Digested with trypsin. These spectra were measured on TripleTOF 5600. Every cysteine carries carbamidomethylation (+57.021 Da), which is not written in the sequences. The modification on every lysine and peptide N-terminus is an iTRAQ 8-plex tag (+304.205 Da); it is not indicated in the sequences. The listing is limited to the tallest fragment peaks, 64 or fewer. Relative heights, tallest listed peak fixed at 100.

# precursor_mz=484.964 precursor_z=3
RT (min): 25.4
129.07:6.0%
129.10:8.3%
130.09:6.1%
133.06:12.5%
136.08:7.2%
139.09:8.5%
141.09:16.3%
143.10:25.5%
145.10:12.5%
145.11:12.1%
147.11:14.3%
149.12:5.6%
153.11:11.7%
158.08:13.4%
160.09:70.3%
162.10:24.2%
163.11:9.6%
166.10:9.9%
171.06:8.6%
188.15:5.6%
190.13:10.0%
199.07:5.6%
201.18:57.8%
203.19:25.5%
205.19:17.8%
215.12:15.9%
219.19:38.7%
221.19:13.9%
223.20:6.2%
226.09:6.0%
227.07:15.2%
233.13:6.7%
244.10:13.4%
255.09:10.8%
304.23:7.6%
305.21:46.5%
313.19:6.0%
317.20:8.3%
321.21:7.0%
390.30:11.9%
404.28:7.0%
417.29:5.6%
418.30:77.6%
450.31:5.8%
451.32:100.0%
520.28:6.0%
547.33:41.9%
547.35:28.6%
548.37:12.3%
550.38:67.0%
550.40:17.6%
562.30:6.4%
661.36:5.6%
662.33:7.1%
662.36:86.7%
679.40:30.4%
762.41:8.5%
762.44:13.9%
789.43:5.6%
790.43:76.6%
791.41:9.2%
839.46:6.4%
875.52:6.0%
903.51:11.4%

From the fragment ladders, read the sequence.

The precursor m/z of 484.964 at charge 3+ translates to a neutral mass of 1451.870 Da.

The b-ion series, read from the N-terminus, with a start of 1.007 (one proton):
b1 418.30: +417.29 = L/I with the terminal +304.21
b2 547.33: +129.03 = E
b3 662.36: +115.03 = D
b4 790.43: +128.07 = Q
b5 903.51: +113.08 = L/I
The gap from the last b ion to the whole peptide (MH+, less water) is 531.36, which corresponds to a gap, perhaps K(+304.21) + V

Sequence with mass gaps: LEDQL(531.36 Da). L stands for leucine or isoleucine, which have the same mass.

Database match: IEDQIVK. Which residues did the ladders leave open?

The gap of 531.36 is VK[iTRAQ8plex], calculated 531.369.
Its calculated mass is 1451.881 Da, and the precursor gives 1451.870.

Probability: 95%
Also possible: LEDQIVK, 5%
Assignments under the best match: [(451.32, "y1"), (550.38, "y2"), (418.30, "b1"), (547.33, "b2"), (662.36, "b3"), (790.43, "b4"), (903.51, "b5"), (390.30, "a1"), (305.21, "cleaved tag")]